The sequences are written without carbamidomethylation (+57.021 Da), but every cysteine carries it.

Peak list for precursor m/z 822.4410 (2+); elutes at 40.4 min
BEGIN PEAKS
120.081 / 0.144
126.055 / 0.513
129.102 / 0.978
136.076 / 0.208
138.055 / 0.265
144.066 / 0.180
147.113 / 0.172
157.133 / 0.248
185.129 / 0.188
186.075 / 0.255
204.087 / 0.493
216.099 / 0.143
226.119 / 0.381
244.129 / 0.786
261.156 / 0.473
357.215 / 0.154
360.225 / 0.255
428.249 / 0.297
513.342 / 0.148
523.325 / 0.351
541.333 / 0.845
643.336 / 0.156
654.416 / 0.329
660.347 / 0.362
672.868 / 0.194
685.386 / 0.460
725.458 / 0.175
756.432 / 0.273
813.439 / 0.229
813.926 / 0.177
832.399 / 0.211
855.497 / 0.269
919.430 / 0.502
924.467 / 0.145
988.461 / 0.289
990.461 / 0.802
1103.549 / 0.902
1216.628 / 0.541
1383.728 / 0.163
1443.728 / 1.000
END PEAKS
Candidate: AIDKLLASGDHYVNK
Conf.: firm, 99%
Other candidates: none in contention
Theoretical neutral mass: 1642.8679 Da; Precursor error: -0.3 ppm; Explained intensity: 67%; Bond coverage: 11 of 14; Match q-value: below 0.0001; Taxon: Nasonia vitripennis; Order not shown by the fragments: A1-I2, G9-D10, H11-Y12
Ion assignments: y1-H2O = 129.102; y10 = 1103.549; b5 = 541.333; y9 = 990.461; y2-NH3 = 244.129; y11 = 1216.628; y8 = 919.430; y2 = 261.156; y5 = 660.347; b5-H2O = 523.325; b6 = 654.416; b4 = 428.249; y3 = 360.225; a2 = 157.133; prec-H2O^2+ = 813.439; y7 = 832.399; immonium Y = 136.076; y12^2+ = 672.868; b2 = 185.129; prec-NH3^2+ = 813.926; b7 = 725.458; y1 = 147.113; b13 = 1383.728; internal IDK = 357.215; a5 = 513.342; internal ASG = 216.099

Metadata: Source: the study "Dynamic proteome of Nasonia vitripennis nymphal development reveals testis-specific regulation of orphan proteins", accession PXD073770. The sample under study is from Nasonia vitripennis. Enzyme used for proteolysis: trypsin. The mass spectrometer used for acquisition was Q Exactive HF.